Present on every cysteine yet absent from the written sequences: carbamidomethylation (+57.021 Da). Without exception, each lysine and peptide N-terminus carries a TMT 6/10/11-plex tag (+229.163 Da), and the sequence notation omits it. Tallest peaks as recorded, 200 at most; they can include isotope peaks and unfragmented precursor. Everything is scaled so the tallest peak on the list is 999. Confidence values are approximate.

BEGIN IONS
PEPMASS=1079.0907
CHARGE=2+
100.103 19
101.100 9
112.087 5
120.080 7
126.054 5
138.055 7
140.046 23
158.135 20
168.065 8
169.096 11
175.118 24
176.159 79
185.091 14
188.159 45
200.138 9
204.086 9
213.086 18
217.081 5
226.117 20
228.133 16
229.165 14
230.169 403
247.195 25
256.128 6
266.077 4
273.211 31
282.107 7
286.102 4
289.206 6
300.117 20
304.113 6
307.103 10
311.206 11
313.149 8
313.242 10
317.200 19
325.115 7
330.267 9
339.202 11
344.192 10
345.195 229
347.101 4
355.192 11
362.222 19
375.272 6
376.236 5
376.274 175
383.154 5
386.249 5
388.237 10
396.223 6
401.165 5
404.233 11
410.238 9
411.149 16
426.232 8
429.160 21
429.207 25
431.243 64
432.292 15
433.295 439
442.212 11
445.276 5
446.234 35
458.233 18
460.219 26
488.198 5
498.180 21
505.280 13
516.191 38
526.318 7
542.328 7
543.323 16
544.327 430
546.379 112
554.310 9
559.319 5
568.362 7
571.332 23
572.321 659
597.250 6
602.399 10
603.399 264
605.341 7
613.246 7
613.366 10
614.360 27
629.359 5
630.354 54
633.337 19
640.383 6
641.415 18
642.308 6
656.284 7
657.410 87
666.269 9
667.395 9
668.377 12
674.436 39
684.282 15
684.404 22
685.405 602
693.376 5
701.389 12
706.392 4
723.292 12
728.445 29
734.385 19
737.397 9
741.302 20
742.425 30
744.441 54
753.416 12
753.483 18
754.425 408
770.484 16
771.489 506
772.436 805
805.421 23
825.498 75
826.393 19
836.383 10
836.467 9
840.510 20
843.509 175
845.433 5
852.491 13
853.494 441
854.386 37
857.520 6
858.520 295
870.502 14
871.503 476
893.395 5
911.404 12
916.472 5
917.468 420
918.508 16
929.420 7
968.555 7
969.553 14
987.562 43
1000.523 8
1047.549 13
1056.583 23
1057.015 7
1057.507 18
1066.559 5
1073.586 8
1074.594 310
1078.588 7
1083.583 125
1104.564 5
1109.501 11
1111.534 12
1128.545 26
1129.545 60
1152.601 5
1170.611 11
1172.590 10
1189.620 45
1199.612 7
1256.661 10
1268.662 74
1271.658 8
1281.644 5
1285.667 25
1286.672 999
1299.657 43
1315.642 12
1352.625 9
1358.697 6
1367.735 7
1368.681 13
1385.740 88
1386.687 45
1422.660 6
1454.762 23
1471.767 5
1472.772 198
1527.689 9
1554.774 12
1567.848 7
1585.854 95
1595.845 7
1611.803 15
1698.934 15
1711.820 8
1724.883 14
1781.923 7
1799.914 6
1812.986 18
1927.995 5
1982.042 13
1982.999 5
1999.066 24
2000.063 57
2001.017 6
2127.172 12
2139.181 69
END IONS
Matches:
#1 DNIISVPDSESPAGLGK | almost certain, 99%
Elemental formula: C88[13C]8H159N21[15N]2O32; Calculated monoisotopic mass: 2156.1731 Da; Precursor error: -2.9 ppm; Explained intensity: 80%; Bonds covered: 16 of 16; Source protein: VWFA domain-containing protein (NEMVEDRAFT_v1g207953, A7S7E3); Protein positions: 1957-1973; Taxon: Nematostella vectensis; Neutral mass: 2156.167 Da; Stretches of unproven order: none
Peak labels: 376.274: y1, 433.295: y2, 546.379: y3, 603.399: y4, 674.436: y5, 771.489: y6, 858.520: y7, 987.562: y8, 1074.594: y9, 1189.620: y10, 1286.672: y11, 1385.740: y12, 693.376: y12 2+, 1472.772: y13, 1585.854: y14, 1698.934: y15, 1812.986: y16, 345.195: b1, 572.321: b3, 685.405: b4, 772.436: b5, 871.503: b6, 968.555: b7, 1083.583: b8, 1170.611: b9, 1299.657: b10, 1386.687: b11, 1554.774: b13, 1611.803: b14, 1724.883: b15, 657.410: y5-NH3, 840.510: y7-H2O, 969.553: y8-H2O, 1056.583: y9-H2O, 1172.590: y10-NH3, 1268.662: y11-H2O, 1367.735: y12-H2O, 1454.762: y13-H2O, 1567.848: y14-H2O, 442.212: b2-NH3, 554.310: b3-H2O, 667.395: b4-H2O, 668.377: b4-NH3, 754.425: b5-H2O, 853.494: b6-H2O, 1066.559: b8-NH3, 1152.601: b9-H2O, 1281.644: b10-H2O, 1368.681: b11-H2O, 317.200: a1, 431.243: a2, 544.327: a3, 744.441: a5, 843.509: a6, 1271.658: a10, 1358.697: a11, 169.096: internal-PA, 185.091: internal-SP, 200.138: internal-NI-CO, 213.086: internal-PD, 217.081: internal-SE, 226.117: internal-PAG, 228.133: internal-NI, 256.128: internal-SPA, 282.107: internal-PDS-H2O, 286.102: internal-SES-H2O, 300.117: internal-PDS, 304.113: internal-SES, 313.149: internal-SPAG, 339.202: internal-PAGL, 396.223: internal-PAGLG, 401.165: internal-SESP, 429.160: internal-PDSE, 516.191: internal-PDSES, 613.246: internal-PDSESP, 230.169: tag ion

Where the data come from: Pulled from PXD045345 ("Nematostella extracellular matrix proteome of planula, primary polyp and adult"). The sample originates from Nematostella vectensis. The peptides result from digestion with trypsin. The peptides were measured on Q Exactive.